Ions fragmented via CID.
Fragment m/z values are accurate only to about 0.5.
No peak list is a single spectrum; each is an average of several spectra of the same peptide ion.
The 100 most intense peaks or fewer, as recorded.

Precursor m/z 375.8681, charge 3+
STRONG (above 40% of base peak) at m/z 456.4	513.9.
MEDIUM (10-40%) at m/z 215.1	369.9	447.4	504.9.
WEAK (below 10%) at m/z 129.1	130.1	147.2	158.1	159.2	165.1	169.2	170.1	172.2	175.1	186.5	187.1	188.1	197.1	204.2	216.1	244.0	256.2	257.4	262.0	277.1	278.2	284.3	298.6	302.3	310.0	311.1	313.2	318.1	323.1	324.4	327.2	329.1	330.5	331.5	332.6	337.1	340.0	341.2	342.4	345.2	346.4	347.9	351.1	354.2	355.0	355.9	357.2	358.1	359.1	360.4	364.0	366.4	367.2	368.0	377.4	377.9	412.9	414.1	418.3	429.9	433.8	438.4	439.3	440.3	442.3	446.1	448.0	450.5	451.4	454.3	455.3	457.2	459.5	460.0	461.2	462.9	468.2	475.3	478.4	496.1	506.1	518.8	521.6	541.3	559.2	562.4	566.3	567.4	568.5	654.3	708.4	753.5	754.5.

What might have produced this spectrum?
#1 VDSAGEIIHGK	0.99

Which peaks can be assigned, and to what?
147.2 [y1], 341.2 [y3], 454.3 [y4], 567.4 [y5], 753.5 [y7], 412.9 [y8^2], 456.4 [y9^2], 513.9 [y10^2], 215.1 [b2], 447.4 [y9-H2O^2], 504.9 [y10-H2O^2], 369.9 [prec-H2O^3], 455.3 [y4 iso1], 568.5 [y5 iso1], 754.5 [y7 iso1]